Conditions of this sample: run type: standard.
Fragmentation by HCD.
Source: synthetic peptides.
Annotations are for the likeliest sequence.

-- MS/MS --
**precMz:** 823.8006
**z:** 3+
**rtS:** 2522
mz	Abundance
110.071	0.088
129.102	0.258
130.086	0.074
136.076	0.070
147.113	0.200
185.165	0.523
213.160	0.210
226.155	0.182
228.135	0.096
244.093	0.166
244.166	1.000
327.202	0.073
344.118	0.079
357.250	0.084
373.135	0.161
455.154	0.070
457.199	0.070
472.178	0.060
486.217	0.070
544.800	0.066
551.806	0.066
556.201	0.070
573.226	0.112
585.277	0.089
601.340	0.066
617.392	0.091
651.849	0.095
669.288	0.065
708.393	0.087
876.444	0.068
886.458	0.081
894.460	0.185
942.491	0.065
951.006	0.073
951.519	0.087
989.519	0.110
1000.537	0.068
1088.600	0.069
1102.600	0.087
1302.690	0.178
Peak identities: y1 (147.113), y2 (244.166), y3 (357.250), b2 (213.160), b3 (327.202), b8 (951.519), b9 (1088.600), b9++ (544.800), b10++ (601.340), b17++ (1000.537), y1-H2O (129.102), y1-NH3 (130.086), y2-H2O (226.155), a2 (185.165), internal LN (228.135), internal NE (244.093), internal NND (344.118), internal NEE (373.135), internal QNND (472.178), internal LNEE (486.217), internal PRHLL (617.392), immonium H (110.071)
Leading candidate: VLNEEIPRHLLLTQNNDIIPK
P(correct): 0.99
Could also be: none found
Monoisotopic mass: 2468.3751 Da; Precursor mass error: +2.0 ppm; Explained intensity: 70%